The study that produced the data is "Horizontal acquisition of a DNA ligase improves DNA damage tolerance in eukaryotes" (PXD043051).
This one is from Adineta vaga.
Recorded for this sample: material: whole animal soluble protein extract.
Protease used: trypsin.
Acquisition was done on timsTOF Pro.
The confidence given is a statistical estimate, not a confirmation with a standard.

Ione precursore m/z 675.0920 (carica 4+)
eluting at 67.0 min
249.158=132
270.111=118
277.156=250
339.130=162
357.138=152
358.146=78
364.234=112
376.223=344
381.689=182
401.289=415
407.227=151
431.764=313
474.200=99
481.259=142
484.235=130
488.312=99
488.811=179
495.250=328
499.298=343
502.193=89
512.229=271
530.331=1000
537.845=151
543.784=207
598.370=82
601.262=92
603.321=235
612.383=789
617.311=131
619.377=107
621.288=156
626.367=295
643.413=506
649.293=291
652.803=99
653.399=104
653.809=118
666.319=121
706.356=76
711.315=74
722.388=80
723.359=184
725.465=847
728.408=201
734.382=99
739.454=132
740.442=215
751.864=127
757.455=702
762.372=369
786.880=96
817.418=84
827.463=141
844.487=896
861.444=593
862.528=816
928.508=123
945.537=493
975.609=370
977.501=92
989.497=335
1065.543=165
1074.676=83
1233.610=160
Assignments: y3 = 401.289, y4 = 530.331, y5 = 643.413, y6 = 757.455, y7 = 844.487, y8 = 945.537, b4 = 512.229, b5 = 649.293, b6 = 762.372, b6++ = 381.689, b7 = 861.444, b8 = 989.497, b8++ = 495.250, b9++ = 543.784, b10 = 1233.610, b10++ = 617.311, b12++ = 723.359, b13++ = 751.864, y6-H2O = 739.454, y7-NH3 = 827.463, y8-NH3 = 928.508, a4 = 484.235, int. PDG = 270.111, int. PDGS = 357.138, int. PFPDGS = 601.262
Shortlist:
1) TC[+57.0215]IHHLVQPFPDGSYTSNIELLR - 99%
Mods: carbamidomethylation on C2
Molecular formula: C120H185N33O36S
Monoisotopic mass: 2696.3381 Da
Mass error: +0.3 ppm
Intensity explained: 50%
Bond coverage: 15 of 22
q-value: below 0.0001
Stretches of unproven order: T1-H4, P11-D12, S14-Y15, L21-R23
Looks chimeric with: LYVIHLLPNLR [z=2] - b2 = 277.156, b3 = 376.223, y4 = 499.298, y5 = 612.383, b5 = 626.367, y6 = 725.465, y7 = 862.528, y8 = 975.609, y9 = 1074.676